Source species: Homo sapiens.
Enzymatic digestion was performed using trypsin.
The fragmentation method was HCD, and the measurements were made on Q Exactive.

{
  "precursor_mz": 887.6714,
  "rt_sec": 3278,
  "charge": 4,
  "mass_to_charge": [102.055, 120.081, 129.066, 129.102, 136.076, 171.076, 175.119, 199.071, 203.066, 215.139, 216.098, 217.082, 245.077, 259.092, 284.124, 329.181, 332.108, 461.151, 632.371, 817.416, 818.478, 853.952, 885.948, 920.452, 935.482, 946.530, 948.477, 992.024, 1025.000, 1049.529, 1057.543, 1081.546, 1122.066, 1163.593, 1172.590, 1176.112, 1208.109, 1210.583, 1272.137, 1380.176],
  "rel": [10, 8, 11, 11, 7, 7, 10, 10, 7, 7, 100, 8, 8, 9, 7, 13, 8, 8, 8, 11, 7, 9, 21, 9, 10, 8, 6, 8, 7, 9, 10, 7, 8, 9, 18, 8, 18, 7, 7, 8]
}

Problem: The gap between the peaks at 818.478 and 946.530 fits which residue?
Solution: Here the gap is 128.052, a match for glutamine (Q) with its residue mass of 128.059.

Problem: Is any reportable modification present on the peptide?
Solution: Yes, the peptide carries oxidation on M23.

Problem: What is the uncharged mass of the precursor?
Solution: 3546.656 Da, the result of (m/z minus 1.00728) times 4.

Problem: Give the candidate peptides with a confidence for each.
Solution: TNISDEESEQATEMLVHNAQNLM[Oxidation]QSVKETVR, almost certain, 99%

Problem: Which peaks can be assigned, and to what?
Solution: 102.055 [immonium E], 175.119 [y1], 199.071 [b2-17], 203.066 [int SD], 216.098 [b2], 217.082 [int ES], 245.077 [int DE], 259.092 [int EE], 329.181 [b3], 332.108 [int SDE], 461.151 [int SDEE], 632.371 [y5], 817.416 [y14^2], 818.478 [y7], 853.952 [y15-64^2], 885.948 [y15^2], 920.452 [y24^3], 935.482 [y16^2], 946.530 [y8], 992.024 [y17^2], 1057.543 [y18^2], 1122.066 [y19^2], 1163.593 [y20-18^2], 1172.590 [y20^2], 1176.112 [y21-64^2], 1208.109 [y21^2], 1272.137 [y22^2], 1380.176 [y24^2]

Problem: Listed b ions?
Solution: b2 and b3.

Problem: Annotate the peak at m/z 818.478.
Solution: m/z 818.478 is assigned as y7, that is, the last 7 residues (SVKETVR), charge 1+.